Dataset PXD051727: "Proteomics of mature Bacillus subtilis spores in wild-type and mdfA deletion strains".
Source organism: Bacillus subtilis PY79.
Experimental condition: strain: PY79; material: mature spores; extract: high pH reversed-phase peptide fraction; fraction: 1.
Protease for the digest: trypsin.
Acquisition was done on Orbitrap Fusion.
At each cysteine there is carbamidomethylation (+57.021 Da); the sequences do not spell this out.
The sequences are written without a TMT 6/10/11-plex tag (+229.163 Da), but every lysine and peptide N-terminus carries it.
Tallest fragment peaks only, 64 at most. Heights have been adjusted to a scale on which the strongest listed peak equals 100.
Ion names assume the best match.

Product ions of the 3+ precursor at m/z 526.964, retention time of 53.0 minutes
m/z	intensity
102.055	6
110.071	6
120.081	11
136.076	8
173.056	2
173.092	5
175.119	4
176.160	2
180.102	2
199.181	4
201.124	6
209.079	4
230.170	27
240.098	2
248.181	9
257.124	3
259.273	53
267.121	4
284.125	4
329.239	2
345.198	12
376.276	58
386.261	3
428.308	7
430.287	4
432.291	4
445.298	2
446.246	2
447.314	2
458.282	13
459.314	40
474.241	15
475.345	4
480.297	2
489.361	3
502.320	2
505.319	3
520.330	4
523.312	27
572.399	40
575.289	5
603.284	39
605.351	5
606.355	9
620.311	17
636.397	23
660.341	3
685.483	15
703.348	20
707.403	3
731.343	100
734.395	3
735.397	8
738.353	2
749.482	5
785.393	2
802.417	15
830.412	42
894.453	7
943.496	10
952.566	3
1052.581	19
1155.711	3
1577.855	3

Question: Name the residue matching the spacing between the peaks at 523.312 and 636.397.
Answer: The residue mass of leucine or isoleucine (L/I) is 113.084, which matches the gap of 113.085.

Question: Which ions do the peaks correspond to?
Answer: [(731.343, "b4"), (376.276, "y1"), (830.412, "b5"), (459.314, "y2-CH4SO"), (572.399, "y3-CH4SO"), (603.284, "b3"), (230.170, "whole tag"), (523.312, "y2"), (636.397, "y3"), (703.348, "a4"), (685.483, "y4-CH4SO"), (474.241, "b2"), (802.417, "a5"), (345.198, "b1"), (943.496, "b6"), (102.055, "imm E"), (575.289, "a3"), (749.482, "y4"), (480.297, "y6-NH3^2"), (446.246, "a2")]

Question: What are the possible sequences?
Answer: DEEQVLLM[+15.9949]K, very high, 99%

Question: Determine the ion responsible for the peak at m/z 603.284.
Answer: m/z 603.284 corresponds to b3, i.e. the first 3 residues (DEE), charge 1+.

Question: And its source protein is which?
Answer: RNA polymerase sigma-E factor (sigE, P06222), residues 42 to 50.